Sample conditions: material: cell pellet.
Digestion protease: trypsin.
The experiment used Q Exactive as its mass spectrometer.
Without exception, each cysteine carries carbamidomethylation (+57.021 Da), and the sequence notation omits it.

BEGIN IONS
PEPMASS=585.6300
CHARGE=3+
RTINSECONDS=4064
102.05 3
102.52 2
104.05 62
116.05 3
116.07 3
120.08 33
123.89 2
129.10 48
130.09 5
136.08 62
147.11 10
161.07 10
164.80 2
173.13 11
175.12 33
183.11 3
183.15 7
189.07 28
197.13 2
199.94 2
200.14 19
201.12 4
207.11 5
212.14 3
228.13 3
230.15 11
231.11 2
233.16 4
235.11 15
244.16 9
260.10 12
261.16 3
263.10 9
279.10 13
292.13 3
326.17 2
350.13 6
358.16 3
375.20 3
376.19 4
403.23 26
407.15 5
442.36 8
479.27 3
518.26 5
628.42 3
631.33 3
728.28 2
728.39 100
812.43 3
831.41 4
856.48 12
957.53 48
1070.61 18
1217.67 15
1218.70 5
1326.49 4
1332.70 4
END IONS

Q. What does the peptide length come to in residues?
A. A total of 15 residues.

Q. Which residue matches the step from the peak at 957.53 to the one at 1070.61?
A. Difference 113.08, in line with leucine or isoleucine (L/I) (residue mass 113.08).

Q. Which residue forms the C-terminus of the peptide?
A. R (arginine).

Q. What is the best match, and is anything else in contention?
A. MGAYDFLTKPLDLDR (high)

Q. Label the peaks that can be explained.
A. 104.05: imm(M); 120.08: imm(F); 136.08: imm(Y); 161.07: a2; 175.12: y1; 189.07: b2; 207.11: int AY-28; 212.14: int TK-18; 230.15: int TK; 233.16: int FL-28; 235.11: int AY; 260.10: b3; 261.16: int FL; 263.10: int DF; 279.10: int YD; 292.13: int GAY; 326.17: int PLD; 350.13: int AYD; 376.19: int DFL; 403.23: y3; 407.15: int GAYD; 479.27: y8^2+; 518.26: y4; 631.33: y5; 728.39: y6; 812.43: y14^2+; 856.48: y7; 957.53: y8; 1070.61: y9; 1217.67: y10; 1332.70: y11

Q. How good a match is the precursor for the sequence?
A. Theoretical m/z 585.6309; mass error -1.6 ppm.

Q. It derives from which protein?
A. Transcriptional regulator (HMPREF9195_01957, A0AA87NPB9, Treponema medium), residues 95 to 109.

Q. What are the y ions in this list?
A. y1, y3, y4, y5, y6, y7, y8, y9, y10, y11 and y14.

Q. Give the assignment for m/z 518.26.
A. Peak m/z 518.26 -> y4: the last 4 residues (DLDR), charge 1+.